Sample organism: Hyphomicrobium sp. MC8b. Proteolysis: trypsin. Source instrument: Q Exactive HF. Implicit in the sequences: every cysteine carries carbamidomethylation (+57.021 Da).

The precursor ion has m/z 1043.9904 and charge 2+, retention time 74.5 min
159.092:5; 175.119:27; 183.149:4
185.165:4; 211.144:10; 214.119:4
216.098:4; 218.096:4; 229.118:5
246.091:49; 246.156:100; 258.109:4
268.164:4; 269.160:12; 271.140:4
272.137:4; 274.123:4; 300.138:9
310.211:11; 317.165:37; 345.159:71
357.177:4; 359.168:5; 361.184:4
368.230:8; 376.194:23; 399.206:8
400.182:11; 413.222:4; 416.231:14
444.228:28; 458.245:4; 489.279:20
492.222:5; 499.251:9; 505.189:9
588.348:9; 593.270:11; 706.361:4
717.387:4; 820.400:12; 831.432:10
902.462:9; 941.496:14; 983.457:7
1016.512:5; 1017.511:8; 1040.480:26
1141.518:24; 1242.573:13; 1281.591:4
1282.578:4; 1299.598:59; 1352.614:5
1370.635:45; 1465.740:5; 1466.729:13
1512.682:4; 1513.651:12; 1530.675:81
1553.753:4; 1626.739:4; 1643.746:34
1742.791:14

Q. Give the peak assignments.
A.
y1+ 175.119
y2+ 246.156
y3+ 361.184
y4+ 492.222
y5+ 593.270
y6+ 706.361
y7+ 820.400
y8+ 983.457
y9+ 1040.480
y10+ 1141.518
y11+ 1242.573
y12+ 1299.598
y13+ 1370.635
y14+ 1530.675
y15+ 1643.746
b3+ 246.091
b4+ 345.159
b5+ 444.228
y12-H2O+ 1281.591
y12-NH3+ 1282.578
y13-H2O+ 1352.614
y14-NH3+ 1513.651
y15-NH3+ 1626.739
a3+ 218.096
a4+ 317.165
a5+ 416.231
internal-IC 274.123

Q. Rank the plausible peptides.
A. GGMVVICAGTTGYNLTMDAR
Certainty: firm

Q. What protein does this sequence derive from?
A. Crotonyl-CoA carboxylase/reductase (SAMN04488557_0099, A0A1I7MTN1, Hyphomicrobium facile), residues 331 to 350; number of other genes with the same peptide: 1.